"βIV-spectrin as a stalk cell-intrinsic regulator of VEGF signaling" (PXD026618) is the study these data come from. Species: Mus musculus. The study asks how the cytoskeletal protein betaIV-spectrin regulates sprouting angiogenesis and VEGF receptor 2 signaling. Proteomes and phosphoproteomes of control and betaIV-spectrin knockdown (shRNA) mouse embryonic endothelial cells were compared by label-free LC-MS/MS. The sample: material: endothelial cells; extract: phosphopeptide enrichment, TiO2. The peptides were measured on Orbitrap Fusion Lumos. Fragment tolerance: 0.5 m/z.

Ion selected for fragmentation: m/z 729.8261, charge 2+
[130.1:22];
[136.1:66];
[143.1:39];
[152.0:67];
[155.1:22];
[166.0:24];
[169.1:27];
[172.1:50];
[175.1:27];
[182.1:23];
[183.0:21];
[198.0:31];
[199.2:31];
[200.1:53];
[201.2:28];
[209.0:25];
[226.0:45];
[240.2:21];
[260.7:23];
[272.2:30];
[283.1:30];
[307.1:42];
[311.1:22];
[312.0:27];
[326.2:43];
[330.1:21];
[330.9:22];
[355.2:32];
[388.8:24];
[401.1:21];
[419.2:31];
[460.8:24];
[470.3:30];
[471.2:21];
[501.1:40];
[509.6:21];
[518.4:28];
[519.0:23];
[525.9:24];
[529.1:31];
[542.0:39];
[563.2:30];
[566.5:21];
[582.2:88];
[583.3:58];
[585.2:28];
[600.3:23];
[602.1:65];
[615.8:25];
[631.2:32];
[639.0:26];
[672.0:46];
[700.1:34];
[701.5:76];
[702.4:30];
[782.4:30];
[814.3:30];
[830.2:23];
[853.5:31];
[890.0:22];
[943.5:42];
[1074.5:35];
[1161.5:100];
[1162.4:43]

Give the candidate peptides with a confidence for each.
QASMELVNS[Phospho]FPR
Certainty: 99%

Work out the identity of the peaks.
172.1 a2, 175.1 y1, 182.1 b2-H2O, 200.1 b2, 272.2 y2, 401.1 b4-NH3, 419.2 y3, 529.1 b5-H2O, 700.1 y5, 814.3 y7-H3PO4, 943.5 y8-H3PO4, 1074.5 y9-H3PO4, 1161.5 y10-H3PO4, 1162.4 y10-H3PO4 iso1

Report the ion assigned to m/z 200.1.
m/z 200.1 = b2; the first 2 residues (QA), charge 1+.

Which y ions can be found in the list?
y1, y2, y3 and y5.

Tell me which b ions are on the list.
b2.

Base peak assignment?
What appears at m/z 1161.5 is y10-H3PO4, namely the last 10 residues (SMELVNSFPR), charge 1+ after loss of phosphoric acid.